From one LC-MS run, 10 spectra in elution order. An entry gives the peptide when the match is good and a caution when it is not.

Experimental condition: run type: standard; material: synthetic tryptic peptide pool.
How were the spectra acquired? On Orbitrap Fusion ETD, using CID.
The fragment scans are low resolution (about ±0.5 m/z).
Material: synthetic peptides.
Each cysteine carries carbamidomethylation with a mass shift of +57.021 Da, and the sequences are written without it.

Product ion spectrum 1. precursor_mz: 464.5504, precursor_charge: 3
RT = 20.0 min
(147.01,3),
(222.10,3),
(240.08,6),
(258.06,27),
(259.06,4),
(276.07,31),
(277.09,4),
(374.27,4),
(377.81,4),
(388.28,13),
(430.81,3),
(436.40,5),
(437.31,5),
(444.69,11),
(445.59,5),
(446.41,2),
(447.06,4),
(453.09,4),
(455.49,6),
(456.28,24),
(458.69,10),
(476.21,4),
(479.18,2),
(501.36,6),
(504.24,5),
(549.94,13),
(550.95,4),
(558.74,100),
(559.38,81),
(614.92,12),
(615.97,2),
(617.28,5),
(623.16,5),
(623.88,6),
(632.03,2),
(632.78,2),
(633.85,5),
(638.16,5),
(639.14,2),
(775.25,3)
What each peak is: {"147.01": "y1", "258.06": "y2-18", "276.07": "y2", "377.81": "y6^2", "388.28": "b6^2", "444.69": "b7^2", "458.69": "parent-18^3", "501.36": "b8^2", "504.24": "y4", "549.94": "b9-18^2", "558.74": "b9^2", "614.92": "y10^2", "617.28": "y5", "638.16": "b5", "639.14": "b5 M+1", "775.25": "b6"}
Match: (+26)-HCQADHLLDEK
Estimated probability: 90%
Competing matches: none close
Matched intensity: 57%
Neutral mass: 1390.629 Da
Stretches of unproven order: C2-D5

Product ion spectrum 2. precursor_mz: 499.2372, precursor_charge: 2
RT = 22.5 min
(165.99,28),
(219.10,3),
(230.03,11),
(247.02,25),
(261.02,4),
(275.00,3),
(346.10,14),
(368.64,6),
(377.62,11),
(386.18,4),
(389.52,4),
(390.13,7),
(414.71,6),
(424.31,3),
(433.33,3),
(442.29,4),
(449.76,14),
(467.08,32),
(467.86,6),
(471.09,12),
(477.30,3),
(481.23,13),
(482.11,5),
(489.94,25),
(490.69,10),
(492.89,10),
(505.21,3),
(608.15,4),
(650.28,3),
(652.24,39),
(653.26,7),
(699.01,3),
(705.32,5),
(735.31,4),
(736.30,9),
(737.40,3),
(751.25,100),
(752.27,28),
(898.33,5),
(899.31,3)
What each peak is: {"219.10": "a2", "230.03": "b2-17", "247.02": "b2", "346.10": "b3", "390.13": "y3", "489.94": "parent-18^2", "505.21": "y4", "608.15": "b5", "652.24": "y5", "653.26": "y5 M+1", "705.32": "b6-17", "751.25": "y6", "752.27": "y6 M+1"}
Match: M(ox)VVFDNEK
Estimated probability: 95%
Competing matches: none close
Matched intensity: 56%
Neutral mass: 996.460 Da
Stretches of unproven order: M1-V2, N6-K8

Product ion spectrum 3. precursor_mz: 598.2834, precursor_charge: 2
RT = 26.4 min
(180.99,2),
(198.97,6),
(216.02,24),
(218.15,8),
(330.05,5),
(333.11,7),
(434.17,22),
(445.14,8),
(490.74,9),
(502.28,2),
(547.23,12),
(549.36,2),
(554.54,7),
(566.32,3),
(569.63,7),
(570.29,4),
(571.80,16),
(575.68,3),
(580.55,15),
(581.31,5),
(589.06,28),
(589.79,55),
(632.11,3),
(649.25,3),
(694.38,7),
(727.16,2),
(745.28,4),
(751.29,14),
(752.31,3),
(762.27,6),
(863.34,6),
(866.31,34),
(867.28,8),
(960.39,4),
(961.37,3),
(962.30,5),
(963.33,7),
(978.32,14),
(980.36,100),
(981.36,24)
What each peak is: {"198.97": "b2-17", "216.02": "b2", "218.15": "y2", "330.05": "b3", "333.11": "y3", "434.17": "y4", "445.14": "b4", "490.74": "y9^2", "547.23": "y5", "589.06": "parent-18^2", "632.11": "b6-17", "649.25": "b6", "694.38": "y6", "745.28": "b7-17", "751.29": "y7", "752.31": "y7 M+1", "762.27": "b7", "863.34": "b8", "866.31": "y8", "867.28": "y8 M+1", "960.39": "b9-18", "962.30": "y9-18", "963.33": "y9-17", "978.32": "b9", "980.36": "y9", "981.36": "y9 M+1"}
Match: SQNN(deam)GFLTDAK
Estimated probability: 99%
Competing matches: none close
Matched intensity: 74%
Neutral mass: 1194.552 Da
Stretches of unproven order: S1-Q2, A10-K11

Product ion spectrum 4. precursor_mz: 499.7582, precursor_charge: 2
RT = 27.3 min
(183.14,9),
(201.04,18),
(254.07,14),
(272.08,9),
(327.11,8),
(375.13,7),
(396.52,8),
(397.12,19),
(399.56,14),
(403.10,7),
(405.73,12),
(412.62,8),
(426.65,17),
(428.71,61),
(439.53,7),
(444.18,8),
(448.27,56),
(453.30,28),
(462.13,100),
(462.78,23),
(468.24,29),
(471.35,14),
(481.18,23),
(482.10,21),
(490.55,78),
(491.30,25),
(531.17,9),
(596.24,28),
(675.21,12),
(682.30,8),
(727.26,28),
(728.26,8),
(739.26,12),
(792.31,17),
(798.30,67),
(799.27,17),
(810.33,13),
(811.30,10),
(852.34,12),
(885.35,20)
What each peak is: {"201.04": "b2", "254.07": "b3-18", "272.08": "b3", "375.13": "a4", "397.12": "y4", "399.56": "y8^2", "403.10": "b4", "426.65": "b8^2", "462.13": "b9^2", "468.24": "y5", "490.55": "parent-18^2", "531.17": "b5", "596.24": "y6", "727.26": "y7", "728.26": "y7 M+1", "739.26": "b7", "798.30": "y8", "799.27": "y8 M+1", "852.34": "b8", "885.35": "y9"}
Match: LSAMQAHLAG
Estimated probability: 99%
Competing matches: none close
Matched intensity: 58%
Neutral mass: 997.502 Da
Stretches of unproven order: none

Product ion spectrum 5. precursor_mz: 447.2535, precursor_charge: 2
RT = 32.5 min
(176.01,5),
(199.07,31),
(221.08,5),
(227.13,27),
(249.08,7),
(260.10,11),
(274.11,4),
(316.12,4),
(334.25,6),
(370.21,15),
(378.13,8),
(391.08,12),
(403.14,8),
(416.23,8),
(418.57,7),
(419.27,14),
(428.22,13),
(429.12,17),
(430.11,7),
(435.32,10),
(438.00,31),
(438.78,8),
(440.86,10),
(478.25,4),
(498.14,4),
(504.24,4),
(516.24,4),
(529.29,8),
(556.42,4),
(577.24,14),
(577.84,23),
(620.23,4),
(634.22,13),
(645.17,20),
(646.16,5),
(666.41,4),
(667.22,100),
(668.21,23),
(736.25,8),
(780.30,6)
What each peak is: {"199.07": "a2", "227.13": "b2", "260.10": "y2", "334.25": "y5^2", "438.00": "parent-18^2", "504.24": "y4", "634.22": "b5", "667.22": "y5", "668.21": "y5 M+1", "780.30": "y6"}
Match: ILYEDLK
Estimated probability: 95%
Competing matches: none close
Matched intensity: 49%
Neutral mass: 892.492 Da
Stretches of unproven order: E4-D5, L6-K7

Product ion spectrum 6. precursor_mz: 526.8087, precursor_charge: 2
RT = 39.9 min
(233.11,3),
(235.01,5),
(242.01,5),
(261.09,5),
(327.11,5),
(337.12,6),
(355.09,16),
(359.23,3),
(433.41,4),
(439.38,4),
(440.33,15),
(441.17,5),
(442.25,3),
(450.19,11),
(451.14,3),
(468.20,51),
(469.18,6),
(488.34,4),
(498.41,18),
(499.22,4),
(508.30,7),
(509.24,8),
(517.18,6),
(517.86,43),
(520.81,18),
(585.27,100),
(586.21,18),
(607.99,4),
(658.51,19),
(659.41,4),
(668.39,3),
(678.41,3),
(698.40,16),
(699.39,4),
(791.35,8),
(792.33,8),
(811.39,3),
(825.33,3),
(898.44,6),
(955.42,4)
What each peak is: {"242.01": "b3", "327.11": "a4", "337.12": "b4-18", "355.09": "b4", "359.23": "y3", "450.19": "b5-18", "451.14": "b5-18 M+1", "468.20": "b5", "469.18": "b5 M+1", "488.34": "y4", "517.86": "parent-18^2", "585.27": "y5", "586.21": "y5 M+1", "698.40": "y6", "699.39": "y6 M+1", "811.39": "y7", "898.44": "y8", "955.42": "y9"}
Match: PGSLIPEALR
Estimated probability: 99%
Competing matches: none close
Matched intensity: 66%
Neutral mass: 1051.603 Da
Stretches of unproven order: A8-R10

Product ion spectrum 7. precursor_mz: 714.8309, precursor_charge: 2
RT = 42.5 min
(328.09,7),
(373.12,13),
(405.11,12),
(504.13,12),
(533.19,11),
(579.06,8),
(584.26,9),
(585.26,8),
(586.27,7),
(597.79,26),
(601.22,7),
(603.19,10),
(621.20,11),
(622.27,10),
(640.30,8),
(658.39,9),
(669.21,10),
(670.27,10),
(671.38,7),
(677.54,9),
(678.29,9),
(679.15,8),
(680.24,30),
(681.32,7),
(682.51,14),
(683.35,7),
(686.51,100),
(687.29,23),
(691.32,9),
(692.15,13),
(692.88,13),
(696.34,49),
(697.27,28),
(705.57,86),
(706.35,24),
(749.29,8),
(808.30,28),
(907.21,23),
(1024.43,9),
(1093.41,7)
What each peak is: {"405.11": "y3", "504.13": "b4-18", "533.19": "y4", "597.79": "y9^2", "603.19": "b5-18", "621.20": "b5", "680.24": "y5", "681.32": "y5 M+1", "705.57": "parent-18^2", "749.29": "b6", "808.30": "y6", "1024.43": "b8", "1093.41": "y8"}
Match: SFTWVQFQN(deam)DR
Estimated probability: 95%
Competing matches: none close
Matched intensity: 37%
Neutral mass: 1427.647 Da
Stretches of unproven order: S1-F2, W4-V5, N9-R11

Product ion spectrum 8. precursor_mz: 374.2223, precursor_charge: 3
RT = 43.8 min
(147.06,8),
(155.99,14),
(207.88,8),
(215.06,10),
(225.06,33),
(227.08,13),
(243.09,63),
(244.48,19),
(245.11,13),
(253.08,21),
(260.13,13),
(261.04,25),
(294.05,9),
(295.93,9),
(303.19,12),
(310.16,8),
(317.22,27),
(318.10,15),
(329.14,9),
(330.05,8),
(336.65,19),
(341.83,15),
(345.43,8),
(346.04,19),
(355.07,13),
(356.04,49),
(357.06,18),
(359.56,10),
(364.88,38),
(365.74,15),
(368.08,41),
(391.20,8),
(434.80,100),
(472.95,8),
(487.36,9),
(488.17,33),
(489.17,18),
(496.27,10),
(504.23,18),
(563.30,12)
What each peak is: {"147.06": "y1", "215.06": "a2", "225.06": "b2-18", "243.09": "b2", "244.48": "y4^2", "260.13": "y2", "317.22": "b5^2", "368.08": "parent-18^3", "487.36": "y4 or b8^2"}
Match: LEYNLQVLK picked at isotope +1
Estimated probability: 65%
Competing matches: something unlisted (prob. 35%)
Neutral mass: 1119.645 Da (M+1 peak)

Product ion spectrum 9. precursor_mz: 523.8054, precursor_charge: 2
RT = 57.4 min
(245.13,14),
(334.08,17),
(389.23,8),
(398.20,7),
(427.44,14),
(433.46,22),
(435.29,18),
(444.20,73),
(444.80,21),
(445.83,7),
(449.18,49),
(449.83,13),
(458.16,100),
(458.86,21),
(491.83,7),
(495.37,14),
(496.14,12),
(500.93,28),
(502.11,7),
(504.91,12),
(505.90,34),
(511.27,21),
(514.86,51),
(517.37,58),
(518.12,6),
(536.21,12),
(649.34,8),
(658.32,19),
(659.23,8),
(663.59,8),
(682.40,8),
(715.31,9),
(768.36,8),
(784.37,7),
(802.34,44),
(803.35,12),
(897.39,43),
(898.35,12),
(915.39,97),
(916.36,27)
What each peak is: {"245.13": "y2", "389.23": "y4", "398.20": "b3", "458.16": "b8^2", "511.27": "b4", "514.86": "parent-18^2", "518.12": "y5-18", "536.21": "y5", "649.34": "y6", "658.32": "b5", "659.23": "b5 M+1", "715.31": "b6", "768.36": "y7-18", "784.37": "b7-18", "802.34": "b7", "803.35": "b7 M+1", "897.39": "b8-18", "898.35": "b8-18 M+1", "915.39": "b8", "916.36": "b8 M+1"}
Match: FLHIFGSLL
Estimated probability: 99%
Competing matches: none close
Matched intensity: 54%
Neutral mass: 1045.596 Da
Stretches of unproven order: F1-H3

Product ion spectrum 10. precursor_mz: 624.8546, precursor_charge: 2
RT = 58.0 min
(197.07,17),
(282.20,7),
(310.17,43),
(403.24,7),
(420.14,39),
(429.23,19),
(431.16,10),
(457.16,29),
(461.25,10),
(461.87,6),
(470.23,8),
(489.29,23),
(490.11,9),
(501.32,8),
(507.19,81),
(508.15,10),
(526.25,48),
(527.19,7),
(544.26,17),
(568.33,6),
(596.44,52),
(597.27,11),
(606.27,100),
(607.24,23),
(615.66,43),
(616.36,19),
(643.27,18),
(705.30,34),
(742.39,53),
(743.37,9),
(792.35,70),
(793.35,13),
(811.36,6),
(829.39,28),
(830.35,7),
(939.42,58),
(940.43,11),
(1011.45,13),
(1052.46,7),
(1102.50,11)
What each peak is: {"197.07": "b2", "282.20": "a3", "310.17": "b3", "403.24": "y3-17", "420.14": "y3", "429.23": "a4", "457.16": "b4", "461.25": "y8-18^2", "470.23": "y8^2", "507.19": "y4", "508.15": "y4 M+1", "526.25": "b5-18", "527.19": "b5-18 M+1", "544.26": "b5", "606.27": "y5", "607.24": "y5 M+1", "615.66": "parent-18^2", "643.27": "b6", "705.30": "y6", "742.39": "b7", "743.37": "b7 M+1", "792.35": "y7", "793.35": "y7 M+1", "811.36": "b8-18", "829.39": "b8", "830.35": "b8 M+1", "939.42": "y8", "940.43": "y8 M+1", "1052.46": "y9", "1102.50": "b10"}
Match: (+26)-LGIFSVVSCLK
Estimated probability: 90%
Competing matches: none close
Matched intensity: 84%
Neutral mass: 1247.695 Da
Stretches of unproven order: L1-G2, C9-L10